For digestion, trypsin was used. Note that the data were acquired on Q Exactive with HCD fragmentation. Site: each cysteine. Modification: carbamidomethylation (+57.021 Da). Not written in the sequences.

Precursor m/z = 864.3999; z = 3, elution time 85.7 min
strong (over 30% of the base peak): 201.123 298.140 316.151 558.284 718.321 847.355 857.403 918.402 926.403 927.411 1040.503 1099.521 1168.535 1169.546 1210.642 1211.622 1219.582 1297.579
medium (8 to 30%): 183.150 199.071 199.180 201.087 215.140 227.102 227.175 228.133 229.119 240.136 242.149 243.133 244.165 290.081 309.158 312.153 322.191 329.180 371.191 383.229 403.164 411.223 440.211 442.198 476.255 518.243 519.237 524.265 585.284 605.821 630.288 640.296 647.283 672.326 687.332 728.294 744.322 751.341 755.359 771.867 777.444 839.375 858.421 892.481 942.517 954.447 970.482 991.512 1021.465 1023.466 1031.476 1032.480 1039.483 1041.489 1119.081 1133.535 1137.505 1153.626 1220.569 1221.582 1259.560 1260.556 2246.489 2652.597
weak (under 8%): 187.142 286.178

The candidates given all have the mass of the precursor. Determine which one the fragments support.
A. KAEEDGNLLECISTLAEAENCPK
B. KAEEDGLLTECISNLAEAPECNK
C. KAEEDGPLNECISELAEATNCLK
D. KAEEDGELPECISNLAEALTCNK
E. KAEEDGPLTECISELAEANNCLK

Option: A; peptide: KAEEDGNLLECISTLAEAENCPK.

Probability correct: 99%
What each peak is: 244.17 y2, 518.24 y4, 647.28 y5, 718.32 y6, 847.36 y7, 918.40 y8, 1031.48 y9, 1219.58 y11, 329.18 b3, 744.32 b7, 857.40 b8, 970.48 b9, 1099.52 b10, 1259.56 b11, 630.29 b11^2, 312.15 b3-NH3, 440.21 b4-H2O, 839.38 b8-H2O, 771.87 b14-H2O^2, 286.18 TLA internal, 403.16 LEC internal, 1032.48 y9+i, 1260.56 b11+i